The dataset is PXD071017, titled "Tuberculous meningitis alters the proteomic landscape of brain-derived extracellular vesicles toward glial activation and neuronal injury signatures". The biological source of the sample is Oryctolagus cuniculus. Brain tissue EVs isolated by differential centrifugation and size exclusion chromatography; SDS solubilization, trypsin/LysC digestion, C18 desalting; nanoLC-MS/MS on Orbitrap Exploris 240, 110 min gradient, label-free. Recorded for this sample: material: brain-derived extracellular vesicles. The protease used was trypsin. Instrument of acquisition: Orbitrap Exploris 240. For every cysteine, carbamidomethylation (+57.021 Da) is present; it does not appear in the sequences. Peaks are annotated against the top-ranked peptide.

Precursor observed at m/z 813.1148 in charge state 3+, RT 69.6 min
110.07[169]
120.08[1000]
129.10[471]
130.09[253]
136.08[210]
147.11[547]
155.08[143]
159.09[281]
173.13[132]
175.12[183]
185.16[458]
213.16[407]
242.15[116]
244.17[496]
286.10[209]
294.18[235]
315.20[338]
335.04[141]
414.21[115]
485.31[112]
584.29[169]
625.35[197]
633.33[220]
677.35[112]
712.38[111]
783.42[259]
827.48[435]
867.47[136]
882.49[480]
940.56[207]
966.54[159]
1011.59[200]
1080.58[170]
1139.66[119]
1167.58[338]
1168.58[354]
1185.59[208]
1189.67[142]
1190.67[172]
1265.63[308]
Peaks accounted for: 147.11 y1 +K, 244.17 y2 +P, 315.20 y3 +A, 485.31 y5 +AV, 827.48 y8 +GWV, 940.56 y9 +L, 1011.59 y10 +A, 1139.66 y11 +Q, 625.35 b5, 712.38 b6 +S, 783.42 b7 +A, 882.49 b8 +V, 1185.59 b11 +SES, 129.10 y1-H2O, 130.09 y1-NH3, 1080.58 y21-NH3^2, 1167.58 b11-H2O, 242.15 int IQ, 414.21 int GWVA, 110.07 immonium H, 120.08 immonium F, 159.09 immonium W, 1168.58 b11-H2O iso1
Putative peptide: LFNHLSAVSESIQALGWVAVAPK
Certainty: fairly confident
Mods: none
Elemental formula: C113H177N29O31
Bonds covered: 13 of 22
Precursor neutral mass: 2436.323 Da